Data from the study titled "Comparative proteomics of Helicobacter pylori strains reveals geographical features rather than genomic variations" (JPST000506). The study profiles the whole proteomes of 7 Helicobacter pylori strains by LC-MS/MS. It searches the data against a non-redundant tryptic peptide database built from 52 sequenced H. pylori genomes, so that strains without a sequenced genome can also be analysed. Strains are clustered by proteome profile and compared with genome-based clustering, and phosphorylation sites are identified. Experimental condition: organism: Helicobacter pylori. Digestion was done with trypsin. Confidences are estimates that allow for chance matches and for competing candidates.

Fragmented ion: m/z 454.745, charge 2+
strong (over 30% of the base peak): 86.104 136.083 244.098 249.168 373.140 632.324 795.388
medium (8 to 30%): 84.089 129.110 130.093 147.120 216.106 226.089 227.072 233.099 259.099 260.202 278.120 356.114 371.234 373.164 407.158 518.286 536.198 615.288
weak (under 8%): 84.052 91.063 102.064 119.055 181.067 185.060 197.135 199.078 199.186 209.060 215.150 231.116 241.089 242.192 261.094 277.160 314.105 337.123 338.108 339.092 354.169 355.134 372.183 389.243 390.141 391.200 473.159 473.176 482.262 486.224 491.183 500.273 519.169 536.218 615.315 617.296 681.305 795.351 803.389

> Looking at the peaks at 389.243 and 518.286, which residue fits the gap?
Subtraction gives 129.043, which matches the residue mass of glutamate (E) (129.043).

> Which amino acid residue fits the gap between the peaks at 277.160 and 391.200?
The difference is 114.040, which corresponds to asparagine (N), residue mass 114.043.

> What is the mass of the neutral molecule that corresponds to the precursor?
Using (m/z − 1.00728) × 2, the mass is 907.475 Da.

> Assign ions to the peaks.
260.202 (y2), 277.160 (b2), 371.234 (y3-H2O), 373.140 (int(NEE)), 389.243 (y3), 391.200 (b3), 407.158 (int(YNE)), 486.224 (int(NEEL)), 500.273 (y4-H2O), 518.286 (y4), 615.288 (y5-NH3), 632.324 (y5), 795.388 (y6)

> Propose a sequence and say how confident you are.
1. LYNEELK - 0.90

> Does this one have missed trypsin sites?
No missed cleavages.

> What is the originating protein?
Trigger factor (tig, P56420, Helicobacter pylori), residues 288 to 294.

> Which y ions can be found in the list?
y2, y3, y4, y5 and y6.

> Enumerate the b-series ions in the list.
b2 and b3.